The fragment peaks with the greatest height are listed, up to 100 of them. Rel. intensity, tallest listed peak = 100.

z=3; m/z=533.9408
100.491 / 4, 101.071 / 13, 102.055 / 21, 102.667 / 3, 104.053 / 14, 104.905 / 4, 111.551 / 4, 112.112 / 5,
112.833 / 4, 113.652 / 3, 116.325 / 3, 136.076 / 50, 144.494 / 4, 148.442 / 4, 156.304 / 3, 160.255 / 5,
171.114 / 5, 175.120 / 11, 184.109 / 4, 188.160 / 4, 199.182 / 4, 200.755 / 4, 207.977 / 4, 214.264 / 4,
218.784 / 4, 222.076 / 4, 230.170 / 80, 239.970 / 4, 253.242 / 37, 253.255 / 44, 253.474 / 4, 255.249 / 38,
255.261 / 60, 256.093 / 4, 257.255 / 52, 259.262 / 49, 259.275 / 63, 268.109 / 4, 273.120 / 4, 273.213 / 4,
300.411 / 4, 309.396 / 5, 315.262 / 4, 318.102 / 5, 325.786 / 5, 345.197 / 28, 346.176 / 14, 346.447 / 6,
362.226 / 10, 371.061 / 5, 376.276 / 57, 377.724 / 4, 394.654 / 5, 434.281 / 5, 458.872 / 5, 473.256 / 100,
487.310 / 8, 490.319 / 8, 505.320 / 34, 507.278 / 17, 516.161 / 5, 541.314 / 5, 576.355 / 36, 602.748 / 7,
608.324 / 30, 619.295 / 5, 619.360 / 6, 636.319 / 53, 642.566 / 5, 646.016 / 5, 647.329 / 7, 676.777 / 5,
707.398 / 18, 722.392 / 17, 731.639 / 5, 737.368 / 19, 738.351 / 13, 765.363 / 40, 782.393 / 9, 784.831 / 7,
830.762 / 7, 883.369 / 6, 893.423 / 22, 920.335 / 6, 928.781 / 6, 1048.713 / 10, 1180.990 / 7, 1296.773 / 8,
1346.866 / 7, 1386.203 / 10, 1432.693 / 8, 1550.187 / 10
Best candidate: (+229.16)-DQYEQMAEK(+229.16)
Confidence: very strong, 99%
Modifications: a TMT 6/10/11-plex tag on the N-terminus and a TMT 6/10/11-plex tag on K9
Elemental formula: C63[13C]8H112N14[15N]2O23S
Calculated mass: 1598.8016 Da
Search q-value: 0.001
Taxon: Homo sapiens
Ion assignments: 473.256 -> b(2) | 230.170 -> intact tag | 376.276 -> y(1) | 636.319 -> b(3) | 136.076 -> Y immonium | 765.363 -> b(4) | 576.355 -> y(3) | 505.320 -> y(2) | 608.324 -> a(3) | 345.197 -> b(1) | 893.423 -> b(5) | 102.055 -> E immonium | 737.368 -> a(4) | 707.398 -> y(4) | 104.053 -> M immonium | 101.071 -> Q immonium | 487.310 -> y(2)-H2O | 619.295 -> b(3)-NH3

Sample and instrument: Sample: Mytilus galloprovincialis. Conditions of this sample: material: oocytes; multiplexed conditions: seawater control, DMSO 1.5 M, ethylene glycol 1.5 M, each cryoprotectant with flash freezing or monitored slow freezing; fraction: 2. Enzymatic digestion was performed using trypsin. Mass spectrometer: LTQ Orbitrap Elite.